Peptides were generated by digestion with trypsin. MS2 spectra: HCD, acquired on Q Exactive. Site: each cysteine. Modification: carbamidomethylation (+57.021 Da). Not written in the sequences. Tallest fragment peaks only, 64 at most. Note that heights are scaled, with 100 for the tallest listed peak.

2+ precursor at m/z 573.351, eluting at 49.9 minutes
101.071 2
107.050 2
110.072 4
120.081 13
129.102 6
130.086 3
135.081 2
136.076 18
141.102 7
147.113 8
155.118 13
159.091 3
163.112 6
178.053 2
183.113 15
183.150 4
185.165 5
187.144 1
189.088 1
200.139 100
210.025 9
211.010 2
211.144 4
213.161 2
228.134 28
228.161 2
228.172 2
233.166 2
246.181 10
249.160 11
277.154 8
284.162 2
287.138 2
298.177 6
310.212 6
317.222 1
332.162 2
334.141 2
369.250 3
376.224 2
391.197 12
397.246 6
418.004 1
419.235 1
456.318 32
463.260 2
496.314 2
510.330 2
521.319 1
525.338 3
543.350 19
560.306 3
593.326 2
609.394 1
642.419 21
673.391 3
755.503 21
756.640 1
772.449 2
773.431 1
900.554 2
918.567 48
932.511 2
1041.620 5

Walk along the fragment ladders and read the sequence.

The precursor's neutral mass is 1144.687 Da, given m/z 573.351 and charge 2+.

y series read C-terminus first; origin at water plus a proton (19.018):
y1 147.113: +128.095 = K
y2 246.181: +99.068 = V
y4 456.318: +210.137 = a gap consistent with L/I + P
y5 543.350: +87.032 = S
y6 642.419: +99.069 = V
y7 755.503: +113.084 = L/I
y8 918.567: +163.064 = Y
What remains between the final y ion and the whole peptide (MH+)? 227.13 = a gap consistent with A + R, or L/I + N, or Q + V

From a start of one proton (1.007), the b ions read from the N-terminal end:
b2 228.134: +227.127 = a gap consistent with A + R, or L/I + N, or Q + V
b3 391.197: +163.063 = Y

What the steps support is (227.127 Da)YLVS(210.137 Da)VK; they leave the rest open. L = Leu or Ile.

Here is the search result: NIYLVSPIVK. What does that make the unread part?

227.127 = NI (calculated 227.127)
210.137 = PI (calculated 210.137)
Peptide mass: 1144.686 Da (calculated).

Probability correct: 0.99
Explained peaks: [(200.139, "a2"), (918.567, "y8"), (456.318, "y4"), (228.134, "b2"), (642.419, "y6"), (755.503, "y7"), (543.350, "y5"), (136.076, "imm(Y)"), (391.197, "b3"), (249.160, "int. IY-CO"), (246.181, "y2"), (277.154, "int. IY"), (147.113, "y1"), (397.246, "int. LVSP"), (310.212, "int. PIV"), (129.102, "y1-H2O"), (298.177, "int. SPI"), (185.165, "int. LV-CO"), (211.144, "int. PI"), (183.150, "int. PI-CO"), (130.086, "y1-NH3"), (369.250, "y7-H2O++"), (525.338, "y5-H2O"), (228.172, "y2-H2O"), (900.554, "y8-H2O"), (213.161, "int. LV"), (284.162, "int. VSP"), (376.224, "int. YLV")]